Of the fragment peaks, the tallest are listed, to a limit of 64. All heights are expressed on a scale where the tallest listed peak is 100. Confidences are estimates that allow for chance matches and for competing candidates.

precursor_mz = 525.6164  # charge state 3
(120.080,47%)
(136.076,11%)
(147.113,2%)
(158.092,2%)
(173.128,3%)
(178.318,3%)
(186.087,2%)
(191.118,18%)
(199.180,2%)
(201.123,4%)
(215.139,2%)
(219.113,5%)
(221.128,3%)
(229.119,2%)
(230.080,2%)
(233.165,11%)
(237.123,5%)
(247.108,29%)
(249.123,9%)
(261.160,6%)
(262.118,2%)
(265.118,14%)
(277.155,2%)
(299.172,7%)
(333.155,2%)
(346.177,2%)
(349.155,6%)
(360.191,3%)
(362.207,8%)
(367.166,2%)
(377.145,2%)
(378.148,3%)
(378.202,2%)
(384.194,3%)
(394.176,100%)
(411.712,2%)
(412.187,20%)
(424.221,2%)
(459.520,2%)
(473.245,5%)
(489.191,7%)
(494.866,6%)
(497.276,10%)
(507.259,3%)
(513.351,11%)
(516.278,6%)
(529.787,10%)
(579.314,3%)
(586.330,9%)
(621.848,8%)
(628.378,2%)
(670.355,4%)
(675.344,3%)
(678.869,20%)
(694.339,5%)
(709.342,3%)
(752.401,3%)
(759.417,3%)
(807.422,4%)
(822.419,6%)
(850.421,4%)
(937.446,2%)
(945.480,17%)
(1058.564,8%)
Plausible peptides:
1. AFNALIGEMDPLRK (99%)
Modified residues: none
Monoisotopic mass: 1573.8286 Da
Precursor mass error: -0.8 ppm
Backbone bonds with an ion: 10 of 13
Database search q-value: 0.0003
Stretches of unproven order: G7-E8, P11-R13
Annotated peaks:
120.080	immonium F
678.869	y12 2+
191.118	a2
945.480	y8
513.351	y4
529.787	y9 2+
586.330	y10 2+
1058.564	y9
621.848	y11 2+
299.172	NAL internal
473.245	y8 2+
219.113	b2
670.355	b7-NH3
752.401	y13 2+
759.417	y6
628.378	y5
333.155	b3
147.113	y1

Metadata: Species in the dataset: Yarrowia lipolytica and Rhodotorula toruloides. Proteolytic enzyme: trypsin. Ion dissociation was performed by HCD.